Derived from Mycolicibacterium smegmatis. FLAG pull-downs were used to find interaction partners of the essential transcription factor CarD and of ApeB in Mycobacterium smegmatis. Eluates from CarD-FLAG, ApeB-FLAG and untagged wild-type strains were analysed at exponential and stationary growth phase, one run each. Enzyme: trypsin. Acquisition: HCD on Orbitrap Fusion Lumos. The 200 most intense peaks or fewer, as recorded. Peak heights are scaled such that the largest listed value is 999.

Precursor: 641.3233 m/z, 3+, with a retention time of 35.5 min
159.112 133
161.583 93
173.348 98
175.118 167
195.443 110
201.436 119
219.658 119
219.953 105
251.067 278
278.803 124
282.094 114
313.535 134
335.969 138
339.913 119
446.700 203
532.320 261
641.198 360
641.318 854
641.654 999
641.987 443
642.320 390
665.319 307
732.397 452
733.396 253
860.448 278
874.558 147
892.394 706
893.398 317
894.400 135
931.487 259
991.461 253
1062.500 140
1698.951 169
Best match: NRDFLMDVAQAETGKAR [90%]
Modified residues: none | Chemical formula: C80H132N26O27S | Monoisotopic mass: 1920.9476 Da | Matched intensity: 70% | Bond coverage: 6 of 16 | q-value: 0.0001 | Source protein: Putative succinate-semialdehyde dehydrogenase [NADP(+)] (gabD2, A0R4Q0) | Taxon: Mycolicibacterium smegmatis | Residues the ladder does not order: N1-D7, A11-E12, T13-A16
Peak annotations: 175.118 y1, 446.700 b7^2, 532.320 y5, 641.318 prec^3, 641.654 prec^3+i, 641.987 prec^3+2i, 642.320 prec^3+3i, 732.397 y7, 733.396 y7+i, 860.448 y8, 892.394 b7, 893.398 b7+i, 894.400 b7+2i, 931.487 y9, 991.461 b8, 1062.500 b9